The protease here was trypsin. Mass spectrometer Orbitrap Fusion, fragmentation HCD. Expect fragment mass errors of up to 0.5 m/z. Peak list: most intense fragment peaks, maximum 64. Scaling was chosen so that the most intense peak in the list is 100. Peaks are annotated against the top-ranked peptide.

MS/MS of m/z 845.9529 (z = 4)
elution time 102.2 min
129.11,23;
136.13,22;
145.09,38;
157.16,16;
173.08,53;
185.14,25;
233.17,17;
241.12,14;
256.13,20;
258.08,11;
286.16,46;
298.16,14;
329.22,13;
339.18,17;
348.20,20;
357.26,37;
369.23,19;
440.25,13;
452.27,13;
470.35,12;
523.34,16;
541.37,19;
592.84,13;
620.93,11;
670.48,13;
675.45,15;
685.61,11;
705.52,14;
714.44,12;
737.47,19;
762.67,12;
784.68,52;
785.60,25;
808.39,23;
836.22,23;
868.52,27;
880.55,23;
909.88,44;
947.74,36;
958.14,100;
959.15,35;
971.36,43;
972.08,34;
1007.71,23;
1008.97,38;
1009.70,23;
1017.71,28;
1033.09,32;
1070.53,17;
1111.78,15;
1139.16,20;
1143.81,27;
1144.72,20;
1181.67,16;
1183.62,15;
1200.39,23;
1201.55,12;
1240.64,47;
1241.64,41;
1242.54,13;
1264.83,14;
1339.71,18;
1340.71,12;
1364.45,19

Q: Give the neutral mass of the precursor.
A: 3379.782 Da, where the mass equals 4 times (m/z − 1.00728).

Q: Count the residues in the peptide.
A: 32 residues in total.

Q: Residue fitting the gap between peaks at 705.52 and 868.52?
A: Subtraction gives 163.00, which matches the residue mass of tyrosine (Y) (163.06).

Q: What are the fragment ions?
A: 705.52: y6 | 868.52: y7 +Y | 1183.62: y10 +SEV | 1240.64: y11 +G | 620.93: y11++ | 1339.71: y12 +V | 670.48: y12++ | 784.68: y14++ +PM | 958.14: y17++ +PFC | 1007.71: y18++ +V | 1143.81: y21++ +GSK | 1200.39: y22++ +L | 1264.83: y23++ +E | 1364.45: y25++ +AQ | 947.74: y26+++ +I | 971.36: y27+++ +A | 1008.97: y28+++ +L | 173.08: b2 +TA | 286.16: b3 +L | 357.26: b4 +A | 470.35: b5 +L | 541.37: b6 +A | 129.11: y1-H2O | 339.18: b4-H2O | 452.27: b5-H2O | 523.34: b6-H2O | 145.09: a2 | 329.22: a4 | 258.08: a3 or y2-NH3 | 909.88: y16++ or y25+++ | 136.13: immonium Y | 1241.64: y11 13C | 1340.71: y12 13C

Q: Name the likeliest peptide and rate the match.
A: TALALAIAQELGSKVPFCPMVGSEVYSTEIKK, secure

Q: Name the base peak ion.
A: The ion at m/z 958.14 is y17++, corresponding to the last 17 residues (PFCPMVGSEVYSTEIKK), charge 2+.

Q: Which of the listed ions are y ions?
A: y6, y7, y10, y11, y12, y14, y17, y18, y21, y22, y23, y25, y26, y27 and y28.

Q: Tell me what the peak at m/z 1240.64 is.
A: m/z 1240.64: y11, the last 11 residues (GSEVYSTEIKK), charge 1+.

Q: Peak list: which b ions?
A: b2, b3, b4, b5 and b6.